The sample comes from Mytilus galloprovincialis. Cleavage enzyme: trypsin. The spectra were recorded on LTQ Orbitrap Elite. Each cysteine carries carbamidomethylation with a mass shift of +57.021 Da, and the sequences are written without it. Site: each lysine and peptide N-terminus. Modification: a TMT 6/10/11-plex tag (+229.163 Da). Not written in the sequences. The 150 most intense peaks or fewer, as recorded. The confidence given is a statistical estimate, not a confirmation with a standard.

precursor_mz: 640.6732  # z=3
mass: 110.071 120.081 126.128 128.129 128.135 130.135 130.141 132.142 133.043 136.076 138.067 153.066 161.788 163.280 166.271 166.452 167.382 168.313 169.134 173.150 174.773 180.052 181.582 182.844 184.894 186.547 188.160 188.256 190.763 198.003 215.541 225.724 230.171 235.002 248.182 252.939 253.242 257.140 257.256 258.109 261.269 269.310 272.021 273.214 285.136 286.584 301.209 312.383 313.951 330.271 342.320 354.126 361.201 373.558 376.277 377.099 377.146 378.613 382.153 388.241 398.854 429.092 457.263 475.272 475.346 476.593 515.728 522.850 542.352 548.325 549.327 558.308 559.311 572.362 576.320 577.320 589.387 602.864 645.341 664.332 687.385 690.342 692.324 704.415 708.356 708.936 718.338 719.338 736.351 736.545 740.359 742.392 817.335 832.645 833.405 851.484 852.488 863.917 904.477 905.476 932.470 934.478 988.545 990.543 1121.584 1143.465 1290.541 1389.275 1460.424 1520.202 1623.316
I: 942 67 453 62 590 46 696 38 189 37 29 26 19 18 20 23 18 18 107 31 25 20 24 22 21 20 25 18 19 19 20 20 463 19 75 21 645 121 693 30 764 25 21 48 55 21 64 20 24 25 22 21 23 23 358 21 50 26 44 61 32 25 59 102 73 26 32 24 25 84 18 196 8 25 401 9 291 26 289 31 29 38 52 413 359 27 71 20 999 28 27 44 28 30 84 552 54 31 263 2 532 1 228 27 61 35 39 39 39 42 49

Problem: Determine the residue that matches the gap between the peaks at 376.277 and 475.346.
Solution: The gap amounts to 99.069; the matching residue is valine (V) at residue mass 99.068.

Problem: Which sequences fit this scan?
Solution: ASSTCPVHFDNVK
ID confidence: 99%

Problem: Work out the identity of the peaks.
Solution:
* 110.071 = H immonium
* 120.081 = F immonium
* 126.128 = tag reporter
* 128.129 = tag reporter
* 128.135 = tag reporter
* 130.135 = tag reporter
* 130.141 = tag reporter
* 133.043 = C(cam) immonium
* 230.171 = cleaved tag
* 257.140 = internal HF-CO
* 273.214 = a1
* 285.136 = internal HF
* 301.209 = b1
* 376.277 = y1
* 377.146 = internal FDN
* 388.241 = b2
* 457.263 = b3-H2O
* 475.272 = b3
* 475.346 = y2
* 548.325 = a4
* 549.327 = a4 13C
* 558.308 = b4-H2O
* 559.311 = b4-H2O 13C
* 572.362 = y3-NH3
* 576.320 = b4
* 577.320 = b4 13C
* 589.387 = y3
* 664.332 = y9-NH3++
* 687.385 = y4-NH3
* 704.415 = y4
* 708.356 = a5
* 718.338 = b5-H2O
* 719.338 = b5-H2O 13C
* 736.351 = b5
* 833.405 = b6
* 851.484 = y5
* 852.488 = y5 13C
* 904.477 = a7
* 905.476 = a7 13C
* 932.470 = b7
* 988.545 = y6

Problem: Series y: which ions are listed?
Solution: y1, y2, y3, y4, y5 and y6.

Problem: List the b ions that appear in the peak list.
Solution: b1, b2, b3, b4, b5, b6 and b7.

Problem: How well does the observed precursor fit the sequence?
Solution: Calculated m/z: 640.6732; error: 0.0 ppm.